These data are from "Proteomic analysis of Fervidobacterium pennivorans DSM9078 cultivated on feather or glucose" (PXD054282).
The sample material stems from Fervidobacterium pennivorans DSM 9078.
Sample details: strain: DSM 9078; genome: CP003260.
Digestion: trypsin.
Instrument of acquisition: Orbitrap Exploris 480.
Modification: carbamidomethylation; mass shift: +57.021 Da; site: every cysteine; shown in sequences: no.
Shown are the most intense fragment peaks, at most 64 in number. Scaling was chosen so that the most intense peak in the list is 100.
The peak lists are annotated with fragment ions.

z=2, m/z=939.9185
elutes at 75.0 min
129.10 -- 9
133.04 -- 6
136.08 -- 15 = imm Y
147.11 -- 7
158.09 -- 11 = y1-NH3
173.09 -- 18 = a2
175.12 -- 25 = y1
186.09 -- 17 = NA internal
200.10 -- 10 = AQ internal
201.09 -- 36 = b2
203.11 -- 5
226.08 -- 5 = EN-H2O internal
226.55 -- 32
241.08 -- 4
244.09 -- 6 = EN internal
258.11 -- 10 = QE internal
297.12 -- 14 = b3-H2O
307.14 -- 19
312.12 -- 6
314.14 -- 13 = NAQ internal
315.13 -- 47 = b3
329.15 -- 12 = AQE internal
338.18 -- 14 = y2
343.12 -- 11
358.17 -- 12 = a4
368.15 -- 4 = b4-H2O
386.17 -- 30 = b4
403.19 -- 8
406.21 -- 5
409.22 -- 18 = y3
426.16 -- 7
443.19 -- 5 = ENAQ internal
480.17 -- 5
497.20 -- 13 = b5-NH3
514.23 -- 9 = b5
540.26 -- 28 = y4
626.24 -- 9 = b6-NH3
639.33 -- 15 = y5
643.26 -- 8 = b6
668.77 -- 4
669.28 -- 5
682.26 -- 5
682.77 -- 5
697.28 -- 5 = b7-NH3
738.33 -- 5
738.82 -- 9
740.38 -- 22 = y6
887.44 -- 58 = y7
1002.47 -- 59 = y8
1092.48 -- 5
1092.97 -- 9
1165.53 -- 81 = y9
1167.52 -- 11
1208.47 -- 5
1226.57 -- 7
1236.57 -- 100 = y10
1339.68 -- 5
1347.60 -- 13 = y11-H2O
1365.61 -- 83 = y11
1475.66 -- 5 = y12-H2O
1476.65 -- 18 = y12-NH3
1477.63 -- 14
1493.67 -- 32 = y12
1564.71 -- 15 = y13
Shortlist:
1) AENAQEAYDFTVMAYR, high
PTMs: none
Share of listed intensity explained: 81%
Bonds covered: 14 of 15
Organism: Fervidobacterium pennivorans
Precursor neutral mass: 1877.822 Da
Peptide ends: one end was not made by the enzyme